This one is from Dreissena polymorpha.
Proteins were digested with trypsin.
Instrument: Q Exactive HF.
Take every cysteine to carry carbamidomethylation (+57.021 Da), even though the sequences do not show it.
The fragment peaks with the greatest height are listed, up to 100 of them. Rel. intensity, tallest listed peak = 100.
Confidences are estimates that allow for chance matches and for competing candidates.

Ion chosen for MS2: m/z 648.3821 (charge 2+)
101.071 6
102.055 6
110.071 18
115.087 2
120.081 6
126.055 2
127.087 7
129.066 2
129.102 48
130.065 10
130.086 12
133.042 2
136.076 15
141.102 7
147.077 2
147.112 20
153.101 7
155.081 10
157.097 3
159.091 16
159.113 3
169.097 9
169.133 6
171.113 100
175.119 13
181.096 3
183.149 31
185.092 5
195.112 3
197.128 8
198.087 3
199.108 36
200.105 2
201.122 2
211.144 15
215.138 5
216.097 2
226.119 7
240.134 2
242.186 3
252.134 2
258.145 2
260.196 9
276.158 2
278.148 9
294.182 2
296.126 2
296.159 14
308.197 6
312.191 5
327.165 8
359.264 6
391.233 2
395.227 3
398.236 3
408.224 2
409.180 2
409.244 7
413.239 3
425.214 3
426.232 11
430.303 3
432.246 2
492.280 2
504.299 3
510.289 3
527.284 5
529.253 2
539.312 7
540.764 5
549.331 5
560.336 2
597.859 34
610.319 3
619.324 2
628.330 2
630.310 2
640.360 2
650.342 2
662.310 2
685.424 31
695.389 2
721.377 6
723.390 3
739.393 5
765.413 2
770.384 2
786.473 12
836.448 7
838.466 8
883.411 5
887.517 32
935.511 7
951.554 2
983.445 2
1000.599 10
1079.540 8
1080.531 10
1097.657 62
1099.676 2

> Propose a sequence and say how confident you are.
1. TPPITTPSAAVIK, 0.99

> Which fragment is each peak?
[(147.112, "y1 +K"), (260.196, "y2 +I"), (359.264, "y3 +V"), (430.303, "y4 +A"), (685.424, "y7 +PSA"), (786.473, "y8 +T"), (887.517, "y9 +T"), (1000.599, "y10 +I"), (1097.657, "y11 +P"), (549.331, "y11++"), (597.859, "y12++ +P"), (199.108, "b2 +TP"), (296.159, "b3 +P"), (409.244, "b4 +I"), (510.289, "b5 +T"), (129.102, "y1-H2O"), (130.086, "y1-NH3"), (242.186, "y2-H2O"), (181.096, "b2-H2O"), (278.148, "b3-H2O"), (391.233, "b4-H2O"), (492.280, "b5-H2O"), (171.113, "a2"), (157.097, "internal PS-CO"), (183.149, "internal PI-CO"), (185.092, "internal PS"), (195.112, "internal PP"), (197.128, "internal IT-H2O"), (211.144, "internal PI"), (215.138, "internal IT"), (294.182, "internal PIT-H2O"), (308.197, "internal PPI"), (312.191, "internal PIT"), (327.165, "internal PSAA"), (413.239, "internal PITT"), (426.232, "internal PSAAV")]

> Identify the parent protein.
Uncharacterized protein (DPMN_031592, A0A9D4M2L8), residues 626 to 638.

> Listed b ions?
b2, b3, b4 and b5.